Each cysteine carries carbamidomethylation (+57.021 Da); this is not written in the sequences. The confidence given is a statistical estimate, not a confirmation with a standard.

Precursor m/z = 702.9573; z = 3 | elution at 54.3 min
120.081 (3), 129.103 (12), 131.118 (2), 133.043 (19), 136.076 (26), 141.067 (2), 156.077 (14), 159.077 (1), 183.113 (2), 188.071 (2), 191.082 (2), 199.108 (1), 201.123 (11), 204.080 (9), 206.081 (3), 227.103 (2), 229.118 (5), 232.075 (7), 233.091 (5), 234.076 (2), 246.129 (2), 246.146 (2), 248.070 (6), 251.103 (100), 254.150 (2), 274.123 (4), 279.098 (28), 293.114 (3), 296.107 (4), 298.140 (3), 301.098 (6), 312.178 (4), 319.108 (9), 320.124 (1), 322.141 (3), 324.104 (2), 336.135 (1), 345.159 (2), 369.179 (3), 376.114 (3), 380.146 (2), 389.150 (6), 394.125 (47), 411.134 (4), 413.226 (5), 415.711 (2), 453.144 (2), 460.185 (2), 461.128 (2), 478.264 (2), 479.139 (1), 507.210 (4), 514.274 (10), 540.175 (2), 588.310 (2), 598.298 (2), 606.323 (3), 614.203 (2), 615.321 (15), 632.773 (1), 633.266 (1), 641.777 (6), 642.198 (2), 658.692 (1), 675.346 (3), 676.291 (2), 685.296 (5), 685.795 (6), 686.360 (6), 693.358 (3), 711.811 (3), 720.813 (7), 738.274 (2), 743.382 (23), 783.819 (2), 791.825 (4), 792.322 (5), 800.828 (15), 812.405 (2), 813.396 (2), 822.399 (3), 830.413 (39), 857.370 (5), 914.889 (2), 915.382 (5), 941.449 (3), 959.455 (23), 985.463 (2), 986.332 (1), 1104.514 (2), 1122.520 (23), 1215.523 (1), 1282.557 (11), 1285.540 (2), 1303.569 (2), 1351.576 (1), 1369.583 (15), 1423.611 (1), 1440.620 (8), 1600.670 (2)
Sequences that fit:
1. DYDLCASCYESGATTTRH - 99%
Molecular formula: C85H127N25O34S2; Calculated monoisotopic mass: 2105.8419 Da; Mass error: +3.9 ppm; Share of listed intensity explained: 86%; Bonds covered: 16 of 17; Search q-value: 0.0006; Specificity: one end was not made by the enzyme; Stretches of unproven order: D1-Y2
Identified fragments: 133.04 (immonium C(cam)); 136.08 (immonium Y); 141.07 (internal AS-H2O); 156.08 (y1); 159.08 (internal AS); 201.12 (internal DL-CO); 204.08 (internal CA-CO); 229.12 (internal DL); 232.08 (internal CA); 246.13 (internal LC-CO); 248.07 (internal SC); 251.10 (a2); 274.12 (internal LC); 279.10 (b2); 293.11 (internal YE); 296.11 (internal CY-CO); 301.10 (internal CAS-H2O); 312.18 (y2); 319.11 (internal CAS); 324.10 (internal CY); 345.16 (internal LCA); 376.11 (b3-H2O); 380.15 (internal YES); 389.15 (internal DLC); 394.13 (b3); 411.13 (internal SCY); 413.23 (y3); 415.71 (y8++); 453.14 (internal CYE); 460.19 (internal DLCA); 479.14 (internal CASC); 507.21 (b4); 514.27 (y4); 540.18 (internal SCYE); 598.30 (y5-NH3); 615.32 (y5); 632.77 (y11-H2O++); 633.27 (y11-NH3++); 641.78 (y11++); 676.29 (y12-H2O++); 685.30 (y12++); 685.80 (y12++ isotope); 686.36 (y6); 711.81 (y13-H2O++); 720.81 (y13++); 738.27 (b6); 743.38 (y7); 791.83 (y14-H2O++); 792.32 (y14-NH3++); 800.83 (y14++); 812.41 (y8-H2O); 830.41 (y8); 857.37 (y15++); 914.89 (y16++); 941.45 (y9-H2O); 959.46 (y9); 1104.51 (y10-H2O); 1122.52 (y10); 1282.56 (y11); 1351.58 (y12-H2O); 1369.58 (y12); 1440.62 (y13)

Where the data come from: Enzymatic digestion was performed using Asp-N. Fragment spectra were generated by HCD and measured on Orbitrap Exploris 480.